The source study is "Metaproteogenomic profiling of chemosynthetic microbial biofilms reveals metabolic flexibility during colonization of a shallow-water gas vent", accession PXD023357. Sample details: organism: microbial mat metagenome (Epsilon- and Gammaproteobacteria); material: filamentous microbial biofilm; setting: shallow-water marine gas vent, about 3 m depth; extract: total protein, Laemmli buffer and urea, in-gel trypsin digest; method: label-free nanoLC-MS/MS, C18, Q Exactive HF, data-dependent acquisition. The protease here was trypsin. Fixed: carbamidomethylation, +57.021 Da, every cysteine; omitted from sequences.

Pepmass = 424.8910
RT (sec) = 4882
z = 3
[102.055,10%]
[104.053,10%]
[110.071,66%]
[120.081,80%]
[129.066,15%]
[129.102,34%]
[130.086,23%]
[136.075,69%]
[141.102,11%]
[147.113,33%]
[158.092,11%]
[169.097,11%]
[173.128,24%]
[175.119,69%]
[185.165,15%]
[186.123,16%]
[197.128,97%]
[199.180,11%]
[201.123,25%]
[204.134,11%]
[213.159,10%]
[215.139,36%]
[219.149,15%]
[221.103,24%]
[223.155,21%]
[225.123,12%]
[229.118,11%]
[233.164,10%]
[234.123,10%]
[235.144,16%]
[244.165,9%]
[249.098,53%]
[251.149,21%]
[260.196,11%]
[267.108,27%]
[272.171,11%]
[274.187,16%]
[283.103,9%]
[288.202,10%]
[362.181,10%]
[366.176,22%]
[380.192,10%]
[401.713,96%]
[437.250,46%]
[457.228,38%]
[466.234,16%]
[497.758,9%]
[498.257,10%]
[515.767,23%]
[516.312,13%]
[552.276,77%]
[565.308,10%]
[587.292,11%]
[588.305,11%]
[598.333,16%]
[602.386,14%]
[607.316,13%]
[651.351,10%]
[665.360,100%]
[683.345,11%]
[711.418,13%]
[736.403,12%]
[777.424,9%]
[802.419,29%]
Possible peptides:
- ELVEHLDYVR: 0.75
- EIVEHLDYVR: 0.25
Leucine and isoleucine cannot be told apart here.
Precursor neutral mass: 1271.651 Da
Peak annotations, assuming the first: a1 at 102.055, imm. H at 110.071, imm. Y at 136.075, y1-17 at 158.092, y1 at 175.119, int. LV-28 at 185.165, int. VE-28 at 201.123, int. LV at 213.159, a2 at 215.139, int. HL-28 at 223.155, b2-18 at 225.123, int. VE at 229.118, int. EH-18 at 249.098, int. HL at 251.149, int. EH at 267.108, y2 at 274.187, int. EHL-18 at 362.181, int. VEH at 366.176, int. EHL at 380.192, y6^2+ at 401.713, y3 at 437.250, y7-18^2+ at 457.228, y7^2+ at 466.234, y8^2+ at 515.767, y4 at 552.276, y5 at 665.360, y6 at 802.419